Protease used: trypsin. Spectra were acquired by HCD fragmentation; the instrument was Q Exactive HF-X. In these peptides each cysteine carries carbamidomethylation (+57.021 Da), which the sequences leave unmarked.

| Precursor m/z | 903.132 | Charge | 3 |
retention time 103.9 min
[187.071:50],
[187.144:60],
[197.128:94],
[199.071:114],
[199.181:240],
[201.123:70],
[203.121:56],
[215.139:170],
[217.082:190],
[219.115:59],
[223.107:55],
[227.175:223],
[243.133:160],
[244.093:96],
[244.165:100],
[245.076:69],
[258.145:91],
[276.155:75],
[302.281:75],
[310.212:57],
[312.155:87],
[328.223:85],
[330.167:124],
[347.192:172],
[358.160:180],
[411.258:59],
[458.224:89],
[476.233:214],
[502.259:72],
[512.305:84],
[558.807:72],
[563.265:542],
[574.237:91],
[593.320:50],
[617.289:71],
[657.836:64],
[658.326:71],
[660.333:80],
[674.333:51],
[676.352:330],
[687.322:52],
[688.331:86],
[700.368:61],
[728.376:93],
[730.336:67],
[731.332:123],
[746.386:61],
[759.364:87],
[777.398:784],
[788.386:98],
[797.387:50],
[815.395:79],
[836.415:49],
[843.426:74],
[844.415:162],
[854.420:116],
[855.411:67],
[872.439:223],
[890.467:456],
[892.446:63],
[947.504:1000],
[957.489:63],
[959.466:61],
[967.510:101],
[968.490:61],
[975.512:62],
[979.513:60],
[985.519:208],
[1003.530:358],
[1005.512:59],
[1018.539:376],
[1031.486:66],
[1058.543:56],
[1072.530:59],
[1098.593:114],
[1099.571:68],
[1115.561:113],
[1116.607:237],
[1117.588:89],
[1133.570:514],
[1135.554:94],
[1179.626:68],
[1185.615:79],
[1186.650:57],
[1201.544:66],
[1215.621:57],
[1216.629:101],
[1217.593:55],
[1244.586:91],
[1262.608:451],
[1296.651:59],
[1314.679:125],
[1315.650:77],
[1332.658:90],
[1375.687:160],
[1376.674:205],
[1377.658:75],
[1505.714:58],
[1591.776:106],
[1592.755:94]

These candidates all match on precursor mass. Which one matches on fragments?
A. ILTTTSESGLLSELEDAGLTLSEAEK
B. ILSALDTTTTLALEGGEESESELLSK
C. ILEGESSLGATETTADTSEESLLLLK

Selected: A, ILTTTSESGLLSELEDAGLTLSEAEK.

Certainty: 99%
Peak assignments: 187.071 int. DA, 187.144 int. LT-CO, 197.128 int. LT-H2O, 199.071 int. SE-H2O, 199.181 a(2), 201.123 int. LS, 215.139 int. LT, 217.082 int. SE, 227.175 b(2), 243.133 int. EL, 244.093 int. DAG, 245.076 int. ED, 258.145 y(2)-H2O, 276.155 y(2), 310.212 b(3)-H2O, 328.223 b(3), 330.167 y(3)-NH3, 347.192 y(3), 358.160 int. LED, 411.258 b(4)-H2O, 458.224 y(4)-H2O, 476.233 y(4), 512.305 b(5)-H2O, 563.265 y(5), 676.352 y(6), 728.376 b(7)-H2O, 746.386 b(7), 777.398 y(7), 844.415 y(16)-NH3²⁺, 872.439 b(9)-H2O, 947.504 y(9), 985.519 b(10)-H2O, 1003.530 b(10), 1018.539 y(10), 1098.593 b(11)-H2O, 1115.561 y(11)-H2O, 1116.607 b(11), 1133.570 y(11), 1244.586 y(12)-H2O, 1262.608 y(12), 1314.679 b(13)-H2O, 1375.687 y(13), 1591.776 y(15)